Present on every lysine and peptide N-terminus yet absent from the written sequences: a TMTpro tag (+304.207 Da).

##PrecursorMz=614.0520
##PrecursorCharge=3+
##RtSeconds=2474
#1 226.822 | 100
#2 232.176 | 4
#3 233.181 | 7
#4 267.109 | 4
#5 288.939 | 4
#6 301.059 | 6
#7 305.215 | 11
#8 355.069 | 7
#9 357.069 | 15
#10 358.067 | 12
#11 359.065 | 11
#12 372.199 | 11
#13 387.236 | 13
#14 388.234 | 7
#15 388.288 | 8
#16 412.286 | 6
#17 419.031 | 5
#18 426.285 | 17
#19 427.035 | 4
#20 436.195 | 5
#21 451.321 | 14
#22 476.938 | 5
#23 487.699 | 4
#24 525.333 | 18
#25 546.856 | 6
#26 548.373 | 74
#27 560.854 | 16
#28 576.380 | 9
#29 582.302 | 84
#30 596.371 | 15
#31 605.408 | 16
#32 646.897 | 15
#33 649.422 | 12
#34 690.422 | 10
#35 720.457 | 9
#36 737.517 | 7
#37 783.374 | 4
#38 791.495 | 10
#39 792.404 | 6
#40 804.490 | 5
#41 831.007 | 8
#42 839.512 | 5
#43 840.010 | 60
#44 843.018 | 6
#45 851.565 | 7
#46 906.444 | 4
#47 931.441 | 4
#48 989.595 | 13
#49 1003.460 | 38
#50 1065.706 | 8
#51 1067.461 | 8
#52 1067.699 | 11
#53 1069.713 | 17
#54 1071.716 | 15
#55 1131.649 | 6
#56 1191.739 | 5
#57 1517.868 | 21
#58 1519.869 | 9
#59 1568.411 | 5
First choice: KNPTAATPK (0.99)
Modifications: only the fixed ones | Chemical formula: C64[13C]21H145N15[15N]6O22 | Error: -3.1 ppm | Cleavages seen: 7 of 8 | Protein's organism: Bdellovibrio bacteriovorus | Stretches of unproven order: P3-T4
Annotated peaks:
305.215	whole tag
426.285	b2++
451.321	y1
525.333	b4++
548.373	y2
560.854	b5++
596.371	b6++
646.897	b7++
649.422	y3
720.457	y4
737.517	b1
791.495	y5
851.565	b2
989.595	y7
1191.739	b6

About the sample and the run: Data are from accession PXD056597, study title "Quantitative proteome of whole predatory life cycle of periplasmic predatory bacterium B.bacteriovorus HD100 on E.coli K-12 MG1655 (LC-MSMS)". Derived from Bdellovibrio bacteriovorus HD100. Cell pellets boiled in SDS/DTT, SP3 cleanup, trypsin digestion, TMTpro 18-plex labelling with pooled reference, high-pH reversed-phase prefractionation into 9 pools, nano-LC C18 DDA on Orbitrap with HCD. The proteins had been digested by trypsin. Acquired on Orbitrap Fusion Lumos.